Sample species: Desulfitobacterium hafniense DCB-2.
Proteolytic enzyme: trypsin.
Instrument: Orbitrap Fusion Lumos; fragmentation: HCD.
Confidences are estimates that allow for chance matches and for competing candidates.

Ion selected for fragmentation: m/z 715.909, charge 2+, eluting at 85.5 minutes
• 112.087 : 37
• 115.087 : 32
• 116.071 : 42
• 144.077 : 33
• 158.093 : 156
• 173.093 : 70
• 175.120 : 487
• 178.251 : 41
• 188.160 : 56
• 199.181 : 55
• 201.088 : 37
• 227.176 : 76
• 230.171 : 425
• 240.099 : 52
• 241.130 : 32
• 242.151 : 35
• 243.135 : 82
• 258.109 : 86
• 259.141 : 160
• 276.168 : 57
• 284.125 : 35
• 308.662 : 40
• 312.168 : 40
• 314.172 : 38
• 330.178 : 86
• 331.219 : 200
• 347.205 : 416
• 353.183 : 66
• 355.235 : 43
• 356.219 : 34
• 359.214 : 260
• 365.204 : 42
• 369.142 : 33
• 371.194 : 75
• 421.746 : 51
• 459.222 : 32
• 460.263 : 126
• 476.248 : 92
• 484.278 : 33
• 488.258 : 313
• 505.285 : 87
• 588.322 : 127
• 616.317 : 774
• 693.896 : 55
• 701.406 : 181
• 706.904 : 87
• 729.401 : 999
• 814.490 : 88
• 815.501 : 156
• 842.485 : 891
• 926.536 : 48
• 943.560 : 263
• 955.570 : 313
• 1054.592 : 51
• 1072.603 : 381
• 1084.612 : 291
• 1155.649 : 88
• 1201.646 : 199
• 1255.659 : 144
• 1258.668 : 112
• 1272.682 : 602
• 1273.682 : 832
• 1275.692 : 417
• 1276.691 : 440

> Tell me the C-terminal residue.
Arginine, i.e. R.

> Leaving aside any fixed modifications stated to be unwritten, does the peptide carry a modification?
Yes, the peptide is modified: a TMT 6/10/11-plex tag on the N-terminus.

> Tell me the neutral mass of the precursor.
1429.803 Da, obtained as 2 × (m/z − 1.00728).

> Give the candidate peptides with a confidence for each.
[+229.1629]-EEQLLLEATR (0.99)

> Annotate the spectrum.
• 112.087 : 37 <Imm-R-NH3>
• 115.087 : 32 <none>
• 116.071 : 42 <none>
• 144.077 : 33 <none>
• 158.093 : 156 <y1-NH3>
• 173.093 : 70 <int AT>
• 175.120 : 487 <y1>
• 178.251 : 41 <none>
• 188.160 : 56 <none>
• 199.181 : 55 <int LL-CO>
• 201.088 : 37 <int EA>
• 227.176 : 76 <int LL>
• 230.171 : 425 <intact tag>
• 240.099 : 52 <int EQ-H2O>
• 241.130 : 32 <none>
• 242.151 : 35 <int QL>
• 243.135 : 82 <int LE>
• 258.109 : 86 <int EQ>
• 259.141 : 160 <y2-NH3>
• 276.168 : 57 <y2>
• 284.125 : 35 <none>
• 308.662 : 40 <none>
• 312.168 : 40 <none>
• 314.172 : 38 <int LEA>
• 330.178 : 86 <y3-NH3>
• 331.219 : 200 <a1>
• 347.205 : 416 <y3>
• 353.183 : 66 <int EQL-H2O>
• 355.235 : 43 <int QLL>
• 356.219 : 34 <int LLE>
• 359.214 : 260 <b1>
• 365.204 : 42 <none>
• 369.142 : 33 <none>
• 371.194 : 75 <int EQL>
• 421.746 : 51 <none>
• 459.222 : 32 <y4-NH3>
• 460.263 : 126 <a2>
• 476.248 : 92 <y4>
• 484.278 : 33 <int EQLL>
• 488.258 : 313 <b2>
• 505.285 : 87 <none>
• 588.322 : 127 <a3>
• 616.317 : 774 <b3>
• 693.896 : 55 <none>
• 701.406 : 181 <a4>
• 706.904 : 87 <prec-H2O(2+)>
• 729.401 : 999 <b4>
• 814.490 : 88 <a5>
• 815.501 : 156 <y7>
• 842.485 : 891 <b5>
• 926.536 : 48 <y8-NH3>
• 943.560 : 263 <y8>
• 955.570 : 313 <b6>
• 1054.592 : 51 <y9-H2O>
• 1072.603 : 381 <y9>
• 1084.612 : 291 <b7>
• 1155.649 : 88 <b8>
• 1201.646 : 199 <none>
• 1255.659 : 144 <none>
• 1258.668 : 112 <none>
• 1272.682 : 602 <none>
• 1273.682 : 832 <none>
• 1275.692 : 417 <none>
• 1276.691 : 440 <none>